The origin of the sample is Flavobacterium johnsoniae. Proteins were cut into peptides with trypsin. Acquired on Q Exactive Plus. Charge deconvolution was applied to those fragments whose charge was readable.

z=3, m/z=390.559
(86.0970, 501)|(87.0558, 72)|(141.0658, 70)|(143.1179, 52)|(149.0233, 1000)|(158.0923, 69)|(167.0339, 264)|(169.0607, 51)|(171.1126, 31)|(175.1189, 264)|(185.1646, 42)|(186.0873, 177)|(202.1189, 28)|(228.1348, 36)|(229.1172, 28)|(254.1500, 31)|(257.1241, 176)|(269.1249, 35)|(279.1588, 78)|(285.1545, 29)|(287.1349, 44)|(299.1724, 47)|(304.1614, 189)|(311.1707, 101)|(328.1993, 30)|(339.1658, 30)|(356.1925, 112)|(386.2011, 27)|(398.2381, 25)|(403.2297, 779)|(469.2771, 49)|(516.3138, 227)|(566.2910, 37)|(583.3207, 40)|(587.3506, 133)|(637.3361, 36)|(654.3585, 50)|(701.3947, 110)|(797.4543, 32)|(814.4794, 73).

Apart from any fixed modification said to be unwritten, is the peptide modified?
Modifications to report: none.

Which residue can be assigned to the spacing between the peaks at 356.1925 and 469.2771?
The gap equals 113.0846 and corresponds to leucine or isoleucine (L/I), which has a residue mass of 113.0841.

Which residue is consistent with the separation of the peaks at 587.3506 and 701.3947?
Gap 114.0441: asparagine (N), residue mass 114.0429.

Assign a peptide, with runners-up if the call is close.
ANAVLNALVER
Assignment confidence: firm, 99%
Lower-ranked matches: none

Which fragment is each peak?
immonium L/I 86.0970, immonium N 87.0558, int(AV-CO) 143.1179, a2 158.0923, b2-NH3 169.0607, int(AV) 171.1126, y1 175.1189, b2 186.0873, y3^2 202.1189, int(LN) 228.1348, int(VE) 229.1172, b3 257.1241, int(NAV) 285.1545, y2-NH3 287.1349, int(LNA) 299.1724, y2 304.1614, a4 328.1993, b4-NH3 339.1658, b4 356.1925, y3-NH3 386.2011, int(NAVL) 398.2381, y3 403.2297, b5 469.2771, y4 516.3138, b6-NH3 566.2910, b6 583.3207, y5 587.3506, b7-NH3 637.3361, b7 654.3585, y6 701.3947, y7-NH3 797.4543, y7 814.4794